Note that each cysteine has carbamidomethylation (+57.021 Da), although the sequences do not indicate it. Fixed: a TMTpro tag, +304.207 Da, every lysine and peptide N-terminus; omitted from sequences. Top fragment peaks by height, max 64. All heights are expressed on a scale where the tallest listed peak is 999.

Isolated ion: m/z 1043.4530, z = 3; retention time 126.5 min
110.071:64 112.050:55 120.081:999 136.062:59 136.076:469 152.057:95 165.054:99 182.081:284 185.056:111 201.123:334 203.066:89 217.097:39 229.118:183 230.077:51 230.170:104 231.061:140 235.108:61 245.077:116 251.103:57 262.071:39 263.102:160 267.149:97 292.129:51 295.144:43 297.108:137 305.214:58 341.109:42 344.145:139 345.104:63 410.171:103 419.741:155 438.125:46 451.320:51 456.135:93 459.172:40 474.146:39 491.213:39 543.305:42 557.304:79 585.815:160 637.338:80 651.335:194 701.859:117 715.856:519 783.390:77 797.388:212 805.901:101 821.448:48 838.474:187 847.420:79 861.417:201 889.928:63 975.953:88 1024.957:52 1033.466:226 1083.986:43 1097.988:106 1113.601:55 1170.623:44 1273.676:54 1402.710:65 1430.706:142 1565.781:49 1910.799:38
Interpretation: YRVDFQGMEYQGGDDEFFDLDDY, 0.99
Molecular formula: C134[13C]7H191N29[15N]2O48S
Monoisotopic mass: 3127.3354 Da
Precursor error: +0.6 ppm
Source protein: Eukaryotic peptide chain release factor subunit 1 (ETF1, P62495)
Organism: Homo sapiens
Residues whose order the peaks leave open: Y1-D4, F5-Q6, G13-D14, F17-D21
Assigned peaks: 120.081 (immonium F), 715.856 (b9²⁺), 136.076 (immonium Y), 201.123 (internal-DL-CO), 182.081 (y1), 1033.466 (b15²⁺), 797.388 (b10²⁺), 861.417 (b11²⁺), 651.335 (b8²⁺), 838.474 (b4), 229.118 (internal-DL), 263.102 (internal-DF), 585.815 (b7²⁺), 419.741 (b4²⁺), 1430.706 (b9), 231.061 (internal-DD), 344.145 (internal-DLD), 297.108 (y2), 245.077 (internal-DE), 1097.988 (b16²⁺), 410.171 (internal-FFD), 267.149 (internal-FF-CO), 203.066 (internal-DD-CO), 975.953 (b14²⁺), 557.304 (b6²⁺), 1402.710 (a9), 889.928 (b12²⁺), 345.104 (internal-GGDD), 235.108 (internal-DF-CO), 305.214 (cleaved tag), 1113.601 (b6), 1024.957 (b15-NH3²⁺), 292.129 (internal-YQ), 230.077 (internal-GGD), 821.448 (b4-NH3), 1170.623 (b7), 295.144 (internal-FF), 459.172 (internal-DLDD), 491.213 (internal-FDLD)

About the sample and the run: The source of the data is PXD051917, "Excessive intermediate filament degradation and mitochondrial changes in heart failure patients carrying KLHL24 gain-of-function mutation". This sample is of Homo sapiens origin. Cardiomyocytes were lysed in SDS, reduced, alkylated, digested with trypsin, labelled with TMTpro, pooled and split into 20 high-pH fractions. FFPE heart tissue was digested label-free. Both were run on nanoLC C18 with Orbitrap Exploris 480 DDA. Proteolytic enzyme: trypsin. The fragmentation method was HCD, and the measurements were made on Orbitrap Exploris 480.